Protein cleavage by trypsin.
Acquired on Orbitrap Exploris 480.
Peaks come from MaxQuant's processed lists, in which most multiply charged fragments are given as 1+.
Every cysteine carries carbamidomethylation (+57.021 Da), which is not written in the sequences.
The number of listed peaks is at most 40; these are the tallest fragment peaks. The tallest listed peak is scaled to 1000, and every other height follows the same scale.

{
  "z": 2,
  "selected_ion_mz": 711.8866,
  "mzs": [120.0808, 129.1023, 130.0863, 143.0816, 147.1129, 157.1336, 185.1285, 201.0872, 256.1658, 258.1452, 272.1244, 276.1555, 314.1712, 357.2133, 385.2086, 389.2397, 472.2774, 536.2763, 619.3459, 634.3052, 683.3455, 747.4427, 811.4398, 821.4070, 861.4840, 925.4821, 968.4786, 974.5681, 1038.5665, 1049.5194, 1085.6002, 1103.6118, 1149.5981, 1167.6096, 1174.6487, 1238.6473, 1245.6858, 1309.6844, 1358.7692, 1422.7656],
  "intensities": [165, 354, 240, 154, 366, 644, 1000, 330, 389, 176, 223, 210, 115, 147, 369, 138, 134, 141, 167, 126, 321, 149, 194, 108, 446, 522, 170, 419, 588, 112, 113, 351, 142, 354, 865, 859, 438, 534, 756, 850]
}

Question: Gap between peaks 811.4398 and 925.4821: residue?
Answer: Spacing 114.0423 -> asparagine (N), residue mass 114.0429.

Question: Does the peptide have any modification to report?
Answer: Yes, list oxidation on M9.

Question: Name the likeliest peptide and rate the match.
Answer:
1. LAAELNKFM(+15.99)LEK [firm]

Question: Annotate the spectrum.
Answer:
185.13 → b2
1174.65 → y10-CH4SO
1238.65 → y10
1422.77 → p
157.13 → a2
1038.57 → y8
1309.68 → y11
925.48 → y7
861.48 → y7-CH4SO
1245.69 → y11-CH4SO
974.57 → y8-CH4SO
256.17 → b3
385.21 → b4
147.11 → y1
1167.61 → y9
129.10 → y1-H2O
1103.61 → y9-CH4SO
201.09 → internal AE
683.35 → y5
130.09 → y1-NH3
272.12 → internal AAE
276.16 → y2
811.44 → y6
258.15 → y2-H2O
619.35 → y5-CH4SO
120.08 → imm. F
143.08 → internal AA
747.44 → y6-CH4SO
357.21 → a4
1149.60 → y9-H2O
536.28 → y4
389.24 → y3
472.28 → y4-CH4SO
314.17 → internal AEL

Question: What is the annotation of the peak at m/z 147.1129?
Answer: m/z 147.1129 is identified as y1, representing the last residue (K), charge 1+.

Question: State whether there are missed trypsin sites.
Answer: Number missed: 1, directly after K7.